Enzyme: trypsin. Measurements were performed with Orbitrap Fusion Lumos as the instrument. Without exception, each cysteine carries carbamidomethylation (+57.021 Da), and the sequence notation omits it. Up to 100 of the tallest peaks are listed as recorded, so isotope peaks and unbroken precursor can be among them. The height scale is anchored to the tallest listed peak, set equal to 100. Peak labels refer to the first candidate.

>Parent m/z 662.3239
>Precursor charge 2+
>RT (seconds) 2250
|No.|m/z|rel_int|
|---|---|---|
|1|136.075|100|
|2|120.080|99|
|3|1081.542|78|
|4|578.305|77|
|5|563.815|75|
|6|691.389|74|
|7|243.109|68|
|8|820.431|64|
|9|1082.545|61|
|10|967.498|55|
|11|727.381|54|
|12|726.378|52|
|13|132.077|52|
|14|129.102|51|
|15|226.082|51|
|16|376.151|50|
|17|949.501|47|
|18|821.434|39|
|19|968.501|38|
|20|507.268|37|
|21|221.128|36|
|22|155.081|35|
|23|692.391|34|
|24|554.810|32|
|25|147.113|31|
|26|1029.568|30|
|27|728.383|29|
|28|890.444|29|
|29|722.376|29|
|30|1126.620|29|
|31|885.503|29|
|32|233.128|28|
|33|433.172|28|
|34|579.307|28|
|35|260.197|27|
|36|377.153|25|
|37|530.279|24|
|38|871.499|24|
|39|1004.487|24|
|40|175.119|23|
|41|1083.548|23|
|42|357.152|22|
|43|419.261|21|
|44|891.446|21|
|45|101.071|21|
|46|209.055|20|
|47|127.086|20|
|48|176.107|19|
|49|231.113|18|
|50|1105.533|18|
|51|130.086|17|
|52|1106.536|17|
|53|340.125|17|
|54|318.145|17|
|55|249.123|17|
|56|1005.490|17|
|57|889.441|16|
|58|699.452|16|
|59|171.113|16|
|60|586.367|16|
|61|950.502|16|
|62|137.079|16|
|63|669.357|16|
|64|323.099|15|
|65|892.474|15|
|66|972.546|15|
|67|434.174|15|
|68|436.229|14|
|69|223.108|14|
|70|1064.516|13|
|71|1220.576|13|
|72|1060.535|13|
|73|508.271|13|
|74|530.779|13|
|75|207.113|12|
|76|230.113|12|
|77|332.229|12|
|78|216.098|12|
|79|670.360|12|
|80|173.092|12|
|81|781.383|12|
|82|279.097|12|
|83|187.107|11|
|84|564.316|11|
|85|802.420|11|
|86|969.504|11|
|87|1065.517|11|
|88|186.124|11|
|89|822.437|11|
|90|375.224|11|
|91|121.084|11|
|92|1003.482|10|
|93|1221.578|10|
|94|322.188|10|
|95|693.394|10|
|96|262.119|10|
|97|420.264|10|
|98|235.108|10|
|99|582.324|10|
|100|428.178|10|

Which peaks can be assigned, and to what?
{"175.119": "y1 +R", "322.188": "y2 +F", "436.229": "y3 +N", "507.268": "y4 +A", "578.305": "y5 +A", "691.389": "y6 +L", "820.431": "y7 +E", "967.498": "y8 +F", "1081.542": "y9 +N", "243.109": "b2 +NQ", "357.152": "b3 +N", "802.420": "y7-H2O", "1064.516": "y9-NH3", "226.082": "b2-NH3", "340.125": "b3-NH3", "101.071": "imm. Q", "120.080": "imm. F", "121.084": "imm. F 13C", "508.271": "y4 13C", "579.307": "y5 13C", "692.391": "y6 13C", "693.394": "y6 13C2", "821.434": "y7 13C", "822.437": "y7 13C2", "968.501": "y8 13C", "969.504": "y8 13C2", "1065.517": "y9-NH3 13C", "1082.545": "y9 13C", "1083.548": "y9 13C2"}

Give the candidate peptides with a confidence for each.
- NQNFELAANFR, almost certain, 99%
Probably mixed in: IGPYDVSFTNYGSYSGKK/3 at m/z 661.65, with y1 147.113, b2 171.113, y3 332.229, y4 419.261, y5 582.324, y6 669.357, y7 726.378, y8 889.441, y9 1003.482